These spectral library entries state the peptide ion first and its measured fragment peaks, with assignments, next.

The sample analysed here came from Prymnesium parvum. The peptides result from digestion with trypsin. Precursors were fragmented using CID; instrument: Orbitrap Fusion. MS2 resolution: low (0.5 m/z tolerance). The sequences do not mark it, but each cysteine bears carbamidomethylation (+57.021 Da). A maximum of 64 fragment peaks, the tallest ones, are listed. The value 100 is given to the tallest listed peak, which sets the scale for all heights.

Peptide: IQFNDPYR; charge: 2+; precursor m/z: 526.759
175.09 [3] y1;
208.11 [5];
214.12 [1];
217.11 [7];
225.12 [13] b2-NH3;
226.06 [2];
242.18 [40] b2;
242.65 [1];
243.16 [5];
245.16 [6];
301.28 [2];
334.05 [2];
335.21 [2];
389.30 [7] b3;
390.16 [2] b3 iso1;
420.29 [7];
431.21 [5];
432.16 [2];
433.37 [1];
433.93 [1];
435.27 [29] y3;
436.17 [5] y3 iso1;
458.23 [1];
461.58 [2];
470.28 [9] y7 2+;
470.68 [3];
487.18 [1];
489.49 [1];
503.21 [3] b4;
504.38 [3];
509.25 [6];
509.73 [5];
511.15 [1];
512.44 [1];
515.05 [1];
517.73 [4];
518.24 [20];
518.79 [5];
550.31 [5] y4;
551.22 [2] y4 iso1;
569.26 [1];
574.81 [5];
575.25 [1];
586.36 [1];
601.25 [3] b5-NH3;
603.25 [2];
610.97 [1];
618.29 [19] b5;
619.18 [5] b5 iso1;
619.51 [4];
620.40 [4];
620.73 [1];
664.36 [13] y5;
665.33 [4] y5 iso1;
794.26 [2];
808.43 [4];
809.39 [19];
810.93 [3];
811.46 [100] y6;
812.41 [37] y6 iso1;
922.42 [2];
923.45 [1];
939.44 [3] y7;
940.37 [2] y7 iso1
Confidence: 0.99

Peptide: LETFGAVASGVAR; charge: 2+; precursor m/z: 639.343
201.12 [11];
215.14 [14] a2;
229.18 [12] y2-NH3;
243.18 [23] b2;
246.13 [16] y2;
272.23 [17];
344.21 [11] b3;
345.15 [12] y3;
360.12 [25];
361.26 [11];
369.36 [10];
402.25 [48] y4;
403.30 [9] y4 iso1;
444.24 [9];
473.24 [39] b4-H2O;
474.26 [24];
489.31 [60] y5;
490.29 [14] y5 iso1;
491.27 [10] b4;
518.32 [21] y11 2+;
518.81 [13];
525.30 [22];
530.25 [9] b5-H2O;
557.37 [26];
560.34 [78] y6;
560.80 [9];
561.35 [23];
567.98 [10];
601.31 [18] b6-H2O;
617.53 [9];
619.39 [21] b6;
621.37 [16];
622.86 [15];
627.78 [9];
630.38 [100] precursor-H2O 2+;
630.89 [98];
659.41 [45] y7;
660.65 [9];
700.44 [18] b7-H2O;
718.41 [43] b7;
730.39 [12] y8;
771.45 [18] b8-H2O;
787.49 [43] y9;
788.50 [14] y9 iso1;
789.12 [11];
789.49 [15] b8;
801.02 [9];
804.37 [29];
805.48 [44];
806.41 [11];
817.43 [13];
851.44 [27];
851.89 [19];
852.37 [12];
858.43 [9] b9-H2O;
876.43 [15] b9;
887.59 [8];
917.50 [15] y10-NH3;
918.53 [16];
934.54 [28] y10;
935.53 [9] y10 iso1;
1032.56 [16] b11;
1035.62 [41] y11;
1036.63 [13] y11 iso1
Confidence: 0.99

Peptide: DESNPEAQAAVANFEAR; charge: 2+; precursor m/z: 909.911
402.21 [11];
469.24 [21];
487.23 [19];
548.38 [11];
634.40 [15];
636.40 [25] y5;
647.25 [12];
653.12 [15];
661.57 [11];
665.10 [11];
668.31 [11];
670.68 [13];
684.46 [20];
707.41 [97] y6;
730.36 [19];
731.52 [16];
736.20 [13];
741.38 [15];
742.16 [10];
743.24 [15] b7;
748.69 [17];
755.25 [17];
763.28 [11];
781.03 [15];
787.95 [17] y15 2+;
788.36 [16];
806.32 [17];
819.47 [11];
845.56 [19];
856.93 [17];
857.38 [30];
857.68 [11];
867.45 [14];
868.40 [11];
877.40 [12] y8;
877.78 [17];
884.54 [19];
887.58 [18];
891.43 [23];
892.40 [25];
899.60 [39];
900.37 [53];
900.96 [100] precursor-H2O 2+;
948.54 [27] y9;
978.91 [17];
994.31 [12];
1013.45 [12] b10;
1076.72 [39] y10;
1095.60 [20] b11-NH3;
1112.48 [33] b11;
1121.80 [11];
1160.36 [24];
1168.76 [13];
1183.59 [19] b12;
1185.52 [11];
1305.46 [15];
1360.66 [11];
1373.74 [23] y13;
1391.91 [11];
1399.66 [13];
1422.38 [12];
1444.79 [11] b14;
1593.98 [13];
1629.65 [12]
Confidence: 0.99

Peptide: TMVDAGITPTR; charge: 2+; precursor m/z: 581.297
205.14 [24] a2;
206.19 [8];
233.18 [42] b2;
234.14 [13];
331.91 [6];
332.29 [7] b3;
373.23 [60] y3;
374.18 [27];
447.29 [11] b4;
448.05 [7];
465.81 [6];
466.23 [9];
474.28 [100] y4;
475.28 [77];
475.75 [5];
476.06 [8];
500.32 [7] b5-H2O;
518.23 [34] b5;
519.25 [20];
520.21 [9];
539.12 [22];
539.58 [20];
550.31 [6];
557.26 [7] b6-H2O;
558.13 [9];
563.81 [9];
564.24 [10];
572.73 [32] precursor-H2O 2+;
573.26 [36];
575.29 [7] b6;
576.14 [5];
587.13 [8];
588.26 [17];
644.39 [56] y6;
645.43 [58];
646.35 [9];
661.25 [6];
670.37 [12] b7-H2O;
671.28 [9];
679.32 [11];
680.38 [7];
688.16 [14];
688.47 [23] b7;
689.33 [52];
690.20 [11];
715.39 [12] y7;
716.40 [13];
717.52 [6];
778.10 [5];
778.51 [12];
789.54 [11] b8;
790.33 [23];
791.42 [16];
808.72 [6];
830.48 [23] y8;
831.41 [40];
832.45 [13];
865.40 [26];
866.42 [9];
919.49 [8];
920.43 [16];
929.55 [26] y9;
930.53 [77];
931.50 [24]
Confidence: 0.99

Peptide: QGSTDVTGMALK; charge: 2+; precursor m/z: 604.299
175.17 [2];
260.11 [2] y2;
315.22 [2];
321.10 [2];
331.25 [6] y3;
371.15 [2];
454.07 [5];
458.35 [2];
462.26 [3] y4;
471.30 [2];
472.16 [11] b5-NH3;
480.80 [2];
489.22 [2] b5;
490.20 [2];
490.56 [2];
499.23 [2];
512.20 [8];
516.84 [2];
518.20 [2];
519.35 [14] y5;
525.36 [2];
537.17 [3];
542.25 [2];
543.20 [5];
547.30 [2];
548.27 [2];
551.23 [2];
560.14 [3];
569.35 [2];
571.19 [8] b6-NH3;
577.28 [3];
581.94 [3];
585.75 [2];
586.11 [3];
586.46 [6];
586.82 [9];
587.28 [3];
588.27 [2];
595.24 [100] precursor-H2O 2+;
595.83 [8];
596.25 [3];
619.21 [2];
620.37 [26] y6;
654.29 [2];
672.37 [6] b7-NH3;
690.09 [2];
690.43 [3];
719.46 [10] y7;
731.13 [3];
748.49 [7];
748.87 [3];
804.32 [2];
804.80 [3];
805.43 [2];
819.38 [3];
820.96 [2];
834.54 [6] y8;
860.25 [3];
876.49 [5];
931.30 [2];
933.47 [2];
935.45 [2] y9;
1023.44 [2];
1044.66 [2]
Confidence: 0.99

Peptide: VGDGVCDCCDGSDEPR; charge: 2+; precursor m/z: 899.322
272.13 [18] b3 or y2;
355.33 [16];
401.13 [29] y3;
428.25 [19] b5;
477.49 [13];
508.00 [16];
512.44 [13];
525.52 [17];
601.47 [12];
603.02 [18];
635.48 [11];
640.46 [12];
643.03 [19];
654.28 [12];
660.21 [32] y6;
660.83 [17];
661.45 [11];
673.34 [11];
682.15 [12];
683.97 [11];
684.32 [13];
697.84 [16];
715.75 [11];
752.22 [11];
757.08 [13];
763.58 [20];
787.78 [11];
811.34 [14];
819.23 [11];
831.54 [11];
846.68 [10];
847.06 [10];
854.17 [16];
855.41 [14];
863.09 [26];
867.80 [21];
871.37 [12];
877.07 [13];
880.88 [11];
881.27 [38];
881.68 [33];
882.19 [19];
882.63 [12];
890.81 [38] precursor-H2O 2+;
934.31 [14];
980.09 [12];
1018.18 [11];
1026.90 [10];
1045.50 [11];
1095.45 [32] y9;
1096.47 [14] y9 iso1;
1138.33 [21] b10;
1141.53 [10];
1210.15 [10];
1210.51 [41] y10;
1211.34 [26] y10 iso1;
1282.51 [12] b12;
1304.50 [17];
1370.58 [100] y11;
1371.74 [14] y11 iso1;
1398.50 [12];
1508.43 [10] b14-H2O or y13-H2O;
1526.69 [25] y13 or b14;
1624.60 [13] y14-NH3
Confidence: 0.99